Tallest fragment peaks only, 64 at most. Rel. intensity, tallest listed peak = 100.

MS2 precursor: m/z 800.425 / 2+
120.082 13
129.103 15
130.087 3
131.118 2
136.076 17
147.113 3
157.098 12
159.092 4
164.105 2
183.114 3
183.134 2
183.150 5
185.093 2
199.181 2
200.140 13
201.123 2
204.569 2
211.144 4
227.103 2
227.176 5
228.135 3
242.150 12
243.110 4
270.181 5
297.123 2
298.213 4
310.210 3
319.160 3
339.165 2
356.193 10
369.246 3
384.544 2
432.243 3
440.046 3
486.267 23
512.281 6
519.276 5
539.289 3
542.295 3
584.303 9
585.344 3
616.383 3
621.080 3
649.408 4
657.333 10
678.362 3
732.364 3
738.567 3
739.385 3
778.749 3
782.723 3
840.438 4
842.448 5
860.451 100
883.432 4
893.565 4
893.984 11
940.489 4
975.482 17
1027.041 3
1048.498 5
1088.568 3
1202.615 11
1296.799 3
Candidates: {"(carb)-ILQNLDPPFSIDGK": 0.99}
PTMs: carbamylation on the N-terminus
Molecular formula: C72H114N18O23
Bonds covered: 10 of 13
From protein: RNA-binding protein 6 (RBM6, P78332)
Precursor neutral mass: 1598.835 Da
Order not shown by the fragments: P7-F9, D12-G13
Peak annotations: {"120.082": "imm(F)", "129.103": "a1", "130.087": "y1-NH3", "147.113": "y1", "157.098": "b1", "183.114": "internal-SI-H2O", "200.140": "internal-NL-CO", "201.123": "internal-SI", "228.135": "internal-NL", "242.150": "internal-LQ", "243.110": "internal-QN", "270.181": "b2", "319.160": "y3", "356.193": "internal-LQN", "432.243": "y4", "512.281": "b4", "519.276": "y5", "542.295": "internal-PPFSI", "657.333": "y12-NH3++", "842.448": "y8-H2O", "860.451": "y8", "975.482": "y9", "1088.568": "y10", "1202.615": "y11"}

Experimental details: Sample species: Homo sapiens. Experimental condition: strain: U2OS; treatment: hydroxyurea; time: 24 h; extract: His10-SUMO-2 conjugate purification (denaturing). Protease used: trypsin. Fragmentation technique: HCD.